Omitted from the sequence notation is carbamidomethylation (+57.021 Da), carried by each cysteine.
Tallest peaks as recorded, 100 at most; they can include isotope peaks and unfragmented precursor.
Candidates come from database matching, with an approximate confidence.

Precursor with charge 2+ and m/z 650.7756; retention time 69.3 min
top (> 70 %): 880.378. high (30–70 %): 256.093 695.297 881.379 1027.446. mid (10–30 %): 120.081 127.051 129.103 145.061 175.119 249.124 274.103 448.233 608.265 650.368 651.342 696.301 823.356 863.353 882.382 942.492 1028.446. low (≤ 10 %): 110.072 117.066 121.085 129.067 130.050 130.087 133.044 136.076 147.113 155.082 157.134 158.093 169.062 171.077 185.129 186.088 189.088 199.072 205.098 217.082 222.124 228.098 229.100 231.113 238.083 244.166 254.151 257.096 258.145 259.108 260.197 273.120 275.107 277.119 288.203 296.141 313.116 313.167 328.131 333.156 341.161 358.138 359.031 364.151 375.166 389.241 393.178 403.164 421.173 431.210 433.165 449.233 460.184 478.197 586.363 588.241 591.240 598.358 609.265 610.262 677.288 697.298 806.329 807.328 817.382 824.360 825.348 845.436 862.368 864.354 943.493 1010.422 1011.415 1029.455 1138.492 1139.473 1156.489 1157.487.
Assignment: GSQ[+0.9840]FGQSCCLR
Estimated confidence: 0.99
Competing matches: none close
Molecular formula: C51H81N17O19S2
Monoisotopic mass: 1299.5336 Da
Mass error: +2.3 ppm
Share of listed intensity explained: 77%
Source protein: Bifunctional glutamate/proline--tRNA ligase (EPRS1, P07814)
Measured neutral mass: 1299.537 Da
Order not shown by the fragments: G1-S2
Fragment assignments:
117.066 a2
120.081 immonium F
121.085 immonium F M+1
127.051 b2-H2O
133.044 immonium C(cam)
145.061 b2
158.093 y1-NH3
175.119 y1
186.088 int GQ
189.088 int SQ[+0.9840]-CO
199.072 int SQ[+0.9840]-H2O
205.098 int FG
217.082 int SQ[+0.9840]
249.124 int Q[+0.9840]F-CO
256.093 b3-H2O
257.096 b3-H2O M+1
273.120 int GQS
274.103 b3
275.107 b3 M+1
277.119 int Q[+0.9840]F
288.203 y2
333.156 int FGQ
364.151 int SQ[+0.9840]F
393.178 a4
403.164 b4-H2O
421.173 b4
431.210 y3-NH3
448.233 y3
449.233 y3 M+1
460.184 b5-H2O
478.197 b5
588.241 b6-H2O
591.240 y4-NH3
608.265 y4
609.265 y4 M+1
677.288 y5-H2O
695.297 y5
696.301 y5 M+1
806.329 y6-NH3
807.328 y6-NH3 M+1
823.356 y6
824.360 y6 M+1
862.368 y7-H2O
863.353 y7-NH3
864.354 y7-NH3 M+1
880.378 y7
881.379 y7 M+1
882.382 y7 M+2
1010.422 y8-NH3
1027.446 y8
1028.446 y8 M+1
1029.455 y8 M+2
1139.473 y9-NH3
1156.489 y9
1157.487 y9 M+1

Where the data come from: Organism(s): Homo sapiens. The peptides come from proteins digested with trypsin. MS/MS fragmentation: HCD.